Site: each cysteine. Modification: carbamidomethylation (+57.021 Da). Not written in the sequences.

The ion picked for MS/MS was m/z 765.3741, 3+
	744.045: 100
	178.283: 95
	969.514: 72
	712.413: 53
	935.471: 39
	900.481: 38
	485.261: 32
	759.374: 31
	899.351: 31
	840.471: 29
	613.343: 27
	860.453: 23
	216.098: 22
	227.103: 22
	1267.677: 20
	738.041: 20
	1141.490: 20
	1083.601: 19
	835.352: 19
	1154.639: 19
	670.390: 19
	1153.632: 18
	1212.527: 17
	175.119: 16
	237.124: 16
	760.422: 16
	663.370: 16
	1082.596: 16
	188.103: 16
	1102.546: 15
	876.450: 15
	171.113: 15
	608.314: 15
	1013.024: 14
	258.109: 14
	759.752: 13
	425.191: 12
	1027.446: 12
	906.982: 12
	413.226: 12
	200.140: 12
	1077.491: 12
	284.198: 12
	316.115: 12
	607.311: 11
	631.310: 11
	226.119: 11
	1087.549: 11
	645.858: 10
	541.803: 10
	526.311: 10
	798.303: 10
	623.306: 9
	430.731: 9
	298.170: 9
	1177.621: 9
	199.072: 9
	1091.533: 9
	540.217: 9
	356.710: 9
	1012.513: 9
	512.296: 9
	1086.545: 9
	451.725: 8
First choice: RAGINTVQELANKTEEDMM[Oxidation]K
Posterior probability: 0.55
Runners-up: RAGINTVQELANKTEEDM[Oxidation]MK, probability 0.45
Fragment ions (best match):
ion	m/z
b6-H2O++	298.170
b7++	356.710
y3	425.191
b9++	485.261
b5	512.296
y4	540.217
b10++	541.803
b6	613.343
b7	712.413
precursor-CH4SO+++	744.045
precursor-H2O+++	759.374
y6	798.303
y7-CH4SO	835.352
b8	840.471
y7	899.351
b17++	935.471
b9	969.514
y8	1027.446
y9-CH4SO	1077.491
b10	1082.596
b10 isotope	1083.601
y9	1141.490
b11	1153.632
b11 isotope	1154.639
y10	1212.527
b12	1267.677

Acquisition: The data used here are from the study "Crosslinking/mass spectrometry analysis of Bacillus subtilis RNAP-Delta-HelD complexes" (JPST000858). Sample details: organism: Bacillus subtilis; material: purified RNA polymerase complex; genotype: RNAP from helD and rpoE (delta) deletion strain; treatment: HelD added; extract: SEC-enriched crosslinked peptides; fraction: SEC fraction 8. Proteolysis: trypsin. Data were collected on Orbitrap Fusion Lumos.